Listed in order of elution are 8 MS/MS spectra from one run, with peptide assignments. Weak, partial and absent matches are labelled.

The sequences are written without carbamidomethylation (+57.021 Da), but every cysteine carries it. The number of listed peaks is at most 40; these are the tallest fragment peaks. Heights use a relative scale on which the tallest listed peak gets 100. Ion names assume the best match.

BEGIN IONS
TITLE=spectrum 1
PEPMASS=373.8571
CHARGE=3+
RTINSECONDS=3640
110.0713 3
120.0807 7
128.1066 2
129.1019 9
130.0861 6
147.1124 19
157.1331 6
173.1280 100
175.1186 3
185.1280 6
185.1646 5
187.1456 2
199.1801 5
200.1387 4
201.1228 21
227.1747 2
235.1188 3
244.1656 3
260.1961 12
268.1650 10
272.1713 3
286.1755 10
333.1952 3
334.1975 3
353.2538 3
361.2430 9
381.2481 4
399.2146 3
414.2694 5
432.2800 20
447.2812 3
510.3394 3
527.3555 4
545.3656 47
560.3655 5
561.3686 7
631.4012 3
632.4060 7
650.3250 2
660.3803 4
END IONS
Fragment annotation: none made
Likeliest peptide: unknown

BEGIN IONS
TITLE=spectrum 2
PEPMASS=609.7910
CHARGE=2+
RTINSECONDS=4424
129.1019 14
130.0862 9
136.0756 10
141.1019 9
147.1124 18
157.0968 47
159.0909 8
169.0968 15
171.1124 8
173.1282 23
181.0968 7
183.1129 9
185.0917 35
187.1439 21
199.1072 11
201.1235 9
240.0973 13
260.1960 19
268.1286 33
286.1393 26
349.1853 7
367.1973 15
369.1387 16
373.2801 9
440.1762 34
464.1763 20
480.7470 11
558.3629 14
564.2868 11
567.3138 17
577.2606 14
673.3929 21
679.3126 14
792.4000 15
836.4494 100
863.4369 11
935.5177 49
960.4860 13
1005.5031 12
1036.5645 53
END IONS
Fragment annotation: y5 = 564.2868, y6 = 679.3126, y7 = 792.4000, y8 = 863.4369, y9 = 960.4860, y9^2+ = 480.7470, imm W = 159.0909
Likeliest peptide: EEPALDW(+3.99)GAAR, 35%

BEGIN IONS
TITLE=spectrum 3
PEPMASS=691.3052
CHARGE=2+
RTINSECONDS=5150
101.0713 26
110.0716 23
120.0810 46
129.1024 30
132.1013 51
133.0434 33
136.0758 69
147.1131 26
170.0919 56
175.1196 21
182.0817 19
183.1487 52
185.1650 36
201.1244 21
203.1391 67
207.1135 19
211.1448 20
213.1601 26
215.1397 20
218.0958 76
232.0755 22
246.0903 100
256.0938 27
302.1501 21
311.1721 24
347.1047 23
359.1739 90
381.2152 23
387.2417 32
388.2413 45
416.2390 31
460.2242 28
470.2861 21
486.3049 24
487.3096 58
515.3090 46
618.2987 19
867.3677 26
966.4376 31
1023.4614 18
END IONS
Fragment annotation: y1 = 132.1013, y2 = 203.1391, y10 = 1023.4614, b2 = 246.0903, b3 = 359.1739, b4 = 460.2242, b6 = 618.2987, a2 = 218.0958, int ADC = 347.1047, imm Q = 101.0713, imm C(cam) = 133.0434
Likeliest peptide: NMITGTSQADCAI, 99%

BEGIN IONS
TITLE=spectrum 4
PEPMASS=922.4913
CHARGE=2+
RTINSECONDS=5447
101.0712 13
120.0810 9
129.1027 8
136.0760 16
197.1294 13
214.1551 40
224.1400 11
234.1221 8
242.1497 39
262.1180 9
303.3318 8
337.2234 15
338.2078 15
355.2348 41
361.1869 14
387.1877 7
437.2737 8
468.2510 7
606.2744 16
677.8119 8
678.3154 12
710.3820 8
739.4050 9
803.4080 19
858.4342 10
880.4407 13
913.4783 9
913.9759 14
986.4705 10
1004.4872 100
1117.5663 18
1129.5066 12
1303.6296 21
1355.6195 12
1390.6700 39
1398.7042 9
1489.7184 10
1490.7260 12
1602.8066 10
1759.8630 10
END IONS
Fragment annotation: y5 = 606.2744, y9 = 1004.4872, y10 = 1117.5663, y12 = 1303.6296, y13 = 1390.6700, y14 = 1489.7184, y15 = 1602.8066, b2 = 242.1497, b3 = 355.2348, y1-H2O = 129.1027, y9-H2O = 986.4705, b2-H2O = 224.1400, b3-H2O = 337.2234, b3-NH3 = 338.2078, b4-NH3 = 437.2737, b7-NH3 = 710.3820, a1 = 101.0712, a2 = 214.1551, p-H2O^2+ = 913.4783, p-NH3^2+ = 913.9759, int SGEI = 387.1877, y14 M+1 = 1490.7260
Likeliest peptide: QILVSGEIPSTLNEESK, 90%

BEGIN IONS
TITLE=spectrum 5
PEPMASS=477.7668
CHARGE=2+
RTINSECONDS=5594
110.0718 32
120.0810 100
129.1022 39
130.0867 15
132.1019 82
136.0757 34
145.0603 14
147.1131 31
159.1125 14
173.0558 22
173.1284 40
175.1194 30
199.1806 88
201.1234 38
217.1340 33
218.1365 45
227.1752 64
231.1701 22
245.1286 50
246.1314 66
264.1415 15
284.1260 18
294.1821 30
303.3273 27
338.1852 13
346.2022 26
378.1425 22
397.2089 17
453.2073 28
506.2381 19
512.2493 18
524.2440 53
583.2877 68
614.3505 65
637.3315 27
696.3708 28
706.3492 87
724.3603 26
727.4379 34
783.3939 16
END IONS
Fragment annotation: y1 = 132.1019, y2 = 231.1701, b2 = 201.1234, b3 = 338.1852, b4 = 453.2073, b5 = 524.2440, b6 = 637.3315, b7 = 724.3603, b5-H2O = 506.2381, b7-H2O = 706.3492, a2 = 173.1284, a7 = 696.3708, imm H = 110.0718
Likeliest peptide: SLHDALSVL, 99%

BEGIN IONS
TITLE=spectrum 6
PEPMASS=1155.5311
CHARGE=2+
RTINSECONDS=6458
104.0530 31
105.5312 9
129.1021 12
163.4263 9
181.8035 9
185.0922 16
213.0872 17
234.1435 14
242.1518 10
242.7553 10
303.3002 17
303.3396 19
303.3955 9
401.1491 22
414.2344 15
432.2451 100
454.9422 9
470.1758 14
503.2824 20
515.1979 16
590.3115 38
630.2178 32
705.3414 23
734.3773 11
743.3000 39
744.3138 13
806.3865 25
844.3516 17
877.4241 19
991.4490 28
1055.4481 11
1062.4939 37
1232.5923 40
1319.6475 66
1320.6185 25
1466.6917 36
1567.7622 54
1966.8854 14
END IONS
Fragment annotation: y2 = 234.1435, y4 = 432.2451, y5 = 503.2824, y6 = 590.3115, y7 = 705.3414, y8 = 806.3865, y9 = 877.4241, y11 = 1062.4939, y13 = 1232.5923, y14 = 1319.6475, y15 = 1466.6917, y16 = 1567.7622, b2 = 213.0872, b4 = 401.1491, b5 = 515.1979, b6 = 630.2178, b7 = 743.3000, b8 = 844.3516, y1-H2O = 129.1021, y4-H2O = 414.2344, a2 = 185.0922, int GLA = 242.1518, imm M = 104.0530
Likeliest peptide: DPMGNN(+0.98)ITFSGLANATDSAPTSK, 75%; alternatively DPMGN(+0.98)NITFSGLANATDSAPTSK, 25%
Localization is not certain.

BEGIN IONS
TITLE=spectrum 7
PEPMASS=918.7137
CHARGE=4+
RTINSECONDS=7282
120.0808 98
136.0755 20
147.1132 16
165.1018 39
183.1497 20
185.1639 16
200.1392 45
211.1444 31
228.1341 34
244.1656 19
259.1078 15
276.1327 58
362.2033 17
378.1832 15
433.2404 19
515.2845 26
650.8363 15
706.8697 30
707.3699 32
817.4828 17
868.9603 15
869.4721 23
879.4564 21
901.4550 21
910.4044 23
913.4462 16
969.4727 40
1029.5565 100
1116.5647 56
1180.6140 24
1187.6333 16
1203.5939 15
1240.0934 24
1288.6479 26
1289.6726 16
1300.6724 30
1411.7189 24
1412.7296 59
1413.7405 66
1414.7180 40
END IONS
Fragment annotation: y1 = 147.1132, y4 = 362.2033, y5 = 433.2404, y9 = 817.4828, y11 = 1029.5565, y11^2+ = 515.2845, y13 = 1187.6333, b2 = 228.1341, b8-H2O = 969.4727, a2 = 200.1392, imm F = 120.0808
Likeliest peptide: NLNQFQIEADFIGHNSNINTLTASPDGTLIASAGK, 60%

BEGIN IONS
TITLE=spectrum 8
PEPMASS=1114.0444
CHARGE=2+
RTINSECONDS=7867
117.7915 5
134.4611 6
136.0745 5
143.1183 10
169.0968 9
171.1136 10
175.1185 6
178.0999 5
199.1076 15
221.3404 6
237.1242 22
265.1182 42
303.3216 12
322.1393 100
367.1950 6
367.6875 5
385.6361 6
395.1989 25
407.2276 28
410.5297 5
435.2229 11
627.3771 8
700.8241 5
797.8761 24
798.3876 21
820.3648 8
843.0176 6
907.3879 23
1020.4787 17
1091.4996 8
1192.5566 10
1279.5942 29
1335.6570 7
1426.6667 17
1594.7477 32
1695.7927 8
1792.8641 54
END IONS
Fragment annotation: y1 = 175.1185, y3 = 395.1989, y6 = 820.3648, y7 = 907.3879, y8 = 1020.4787, y9 = 1091.4996, y10 = 1192.5566, y11 = 1279.5942, y12 = 1426.6667, y14 = 1594.7477, y14^2+ = 797.8761, y15 = 1695.7927, y16 = 1792.8641, b2 = 265.1182, b3 = 322.1393, b4 = 435.2229, a2 = 237.1242, a4 = 407.2276, int GI-CO = 143.1183, int PA = 169.0968, int GI = 171.1136, int PT = 199.1076, int PTPA = 367.1950, imm Y = 136.0745
Likeliest peptide: TYGIPTPAFSTALSFYDGYR, 99%

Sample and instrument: The proteins had been digested by trypsin. Fragmented by HCD.